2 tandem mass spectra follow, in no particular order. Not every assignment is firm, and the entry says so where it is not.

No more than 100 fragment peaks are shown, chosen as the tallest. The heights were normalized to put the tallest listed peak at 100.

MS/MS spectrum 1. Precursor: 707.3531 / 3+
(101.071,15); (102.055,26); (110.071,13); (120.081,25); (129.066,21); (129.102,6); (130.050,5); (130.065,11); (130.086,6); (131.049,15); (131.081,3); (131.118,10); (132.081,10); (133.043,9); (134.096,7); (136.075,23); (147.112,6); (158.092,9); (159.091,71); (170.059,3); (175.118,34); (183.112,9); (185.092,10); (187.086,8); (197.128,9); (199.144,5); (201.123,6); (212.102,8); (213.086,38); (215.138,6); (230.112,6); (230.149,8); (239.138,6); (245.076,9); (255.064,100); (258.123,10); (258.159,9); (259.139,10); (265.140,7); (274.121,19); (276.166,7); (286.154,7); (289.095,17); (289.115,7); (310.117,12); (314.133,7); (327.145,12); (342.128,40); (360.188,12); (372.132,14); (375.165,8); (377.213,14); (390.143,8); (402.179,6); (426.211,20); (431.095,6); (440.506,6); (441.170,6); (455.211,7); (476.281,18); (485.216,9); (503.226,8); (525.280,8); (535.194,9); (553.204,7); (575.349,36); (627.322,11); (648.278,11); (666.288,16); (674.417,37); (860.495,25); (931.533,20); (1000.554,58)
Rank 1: no confident match

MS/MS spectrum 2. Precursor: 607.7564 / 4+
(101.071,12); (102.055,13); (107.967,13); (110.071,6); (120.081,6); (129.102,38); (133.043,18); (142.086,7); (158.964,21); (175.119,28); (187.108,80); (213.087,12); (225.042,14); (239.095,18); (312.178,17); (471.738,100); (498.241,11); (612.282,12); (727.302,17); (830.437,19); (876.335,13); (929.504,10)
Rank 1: DVDEC[Carbamidomethyl]KEVPDAC[Carbamidomethyl]FNHNGEHR
Est. probability: 0.90
Other possibilities: none
Ions assigned: 102.055 = E immonium, 110.071 = H immonium, 120.081 = F immonium, 133.043 = C(cam) immonium, 175.119 = y1, 187.108 = a2, 312.178 = y2, 498.241 = y4, 612.282 = y5, 727.302 = y12 2+, 876.335 = b7

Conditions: The sample was taken from Rattus norvegicus. Scent marks, urine or clitoral gland extracts diluted in 25 mM ammonium bicarbonate, in-solution trypsin digestion; nanoLC C18 (50 cm) 3-40% acetonitrile gradient, Q Exactive or Q Exactive HF, DDA top-10 HCD, label-free quantification. The proteins had been digested by trypsin.